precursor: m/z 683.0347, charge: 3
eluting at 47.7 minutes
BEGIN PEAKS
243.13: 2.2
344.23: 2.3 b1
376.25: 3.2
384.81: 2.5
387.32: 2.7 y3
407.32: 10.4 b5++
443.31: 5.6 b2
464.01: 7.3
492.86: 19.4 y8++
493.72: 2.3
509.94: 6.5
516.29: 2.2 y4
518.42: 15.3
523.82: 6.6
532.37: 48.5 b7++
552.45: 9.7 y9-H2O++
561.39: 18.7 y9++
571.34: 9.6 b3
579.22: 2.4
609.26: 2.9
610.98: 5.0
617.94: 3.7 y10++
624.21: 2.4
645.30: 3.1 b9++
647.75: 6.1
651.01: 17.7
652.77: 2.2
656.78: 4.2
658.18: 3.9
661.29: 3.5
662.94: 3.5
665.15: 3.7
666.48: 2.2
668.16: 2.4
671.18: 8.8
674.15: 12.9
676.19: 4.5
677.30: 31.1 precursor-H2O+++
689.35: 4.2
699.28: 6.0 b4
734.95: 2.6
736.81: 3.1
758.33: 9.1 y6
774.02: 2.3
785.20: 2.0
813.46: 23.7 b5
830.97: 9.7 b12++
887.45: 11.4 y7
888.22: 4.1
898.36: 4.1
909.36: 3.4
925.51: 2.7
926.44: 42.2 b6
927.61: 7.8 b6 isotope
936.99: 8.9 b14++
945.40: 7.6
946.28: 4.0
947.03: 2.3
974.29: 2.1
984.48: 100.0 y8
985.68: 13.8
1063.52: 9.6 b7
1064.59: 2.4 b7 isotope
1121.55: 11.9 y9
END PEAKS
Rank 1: [TMT6plex]-NVQQNIHPENQELVR (confidence 0.99)
Modified residues: a TMT 6/10/11-plex tag on the N-terminus
Explained intensity: 68%
Backbone bonds with an ion: 12 of 14
Precursor neutral mass: 2046.082 Da
Order not fixed by the main ion series: N10-Q11, L13-V14

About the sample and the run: Taxon: Mus musculus. Digest: trypsin. Ions fragmented via CID. Expect fragment mass errors of up to 0.5 m/z.